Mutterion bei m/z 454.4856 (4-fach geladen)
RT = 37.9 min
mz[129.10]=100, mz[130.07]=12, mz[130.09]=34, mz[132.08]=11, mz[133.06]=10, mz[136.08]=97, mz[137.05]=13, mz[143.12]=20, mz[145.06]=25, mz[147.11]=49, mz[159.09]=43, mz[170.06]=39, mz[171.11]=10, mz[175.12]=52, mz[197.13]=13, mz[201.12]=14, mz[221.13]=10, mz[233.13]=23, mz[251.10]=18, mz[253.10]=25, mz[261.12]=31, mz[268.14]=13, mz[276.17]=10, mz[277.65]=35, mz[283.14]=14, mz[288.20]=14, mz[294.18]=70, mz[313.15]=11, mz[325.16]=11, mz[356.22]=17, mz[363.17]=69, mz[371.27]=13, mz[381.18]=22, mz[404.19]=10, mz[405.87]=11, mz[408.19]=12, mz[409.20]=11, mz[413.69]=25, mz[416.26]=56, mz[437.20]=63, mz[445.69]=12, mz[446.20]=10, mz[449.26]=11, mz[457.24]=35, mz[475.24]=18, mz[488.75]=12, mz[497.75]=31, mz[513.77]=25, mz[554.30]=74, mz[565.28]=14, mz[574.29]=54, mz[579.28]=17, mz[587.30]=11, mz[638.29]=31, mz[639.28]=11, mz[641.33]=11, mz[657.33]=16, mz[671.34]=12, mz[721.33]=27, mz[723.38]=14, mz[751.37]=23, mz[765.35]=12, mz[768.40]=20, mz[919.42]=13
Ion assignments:
129.10,y1-18
130.09,y1-17
136.08,immonium Y
147.11,y1
268.14,b2-17
276.17,y2-18
277.65,y4(2+)
294.18,y2
408.19,int PYF
457.24,y3
497.75,b8-17(2+)
554.30,y4
579.28,b9-17(2+)
638.29,b5-17
641.33,y5
751.37,b6-17
768.40,b6
919.42,y7
Possible identities:
- QRPSE[Carbamidomethyl]IKDYSPYFK (prob. 40%)
- [Carbamidomethyl]-QRPSEIKDYSPYFK (prob. 15%)
The peaks do not settle the modification site.
Neutral mass: 1813.913 Da

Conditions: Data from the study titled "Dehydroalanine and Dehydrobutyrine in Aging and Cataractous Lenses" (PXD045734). The specimen is from Homo sapiens. Conditions of this sample: material: lens fiber cells; extract: urea-insoluble fraction; lens region: cortex. Cleavage enzyme: trypsin. Fragmentation by HCD; spectra measured on Q Exactive.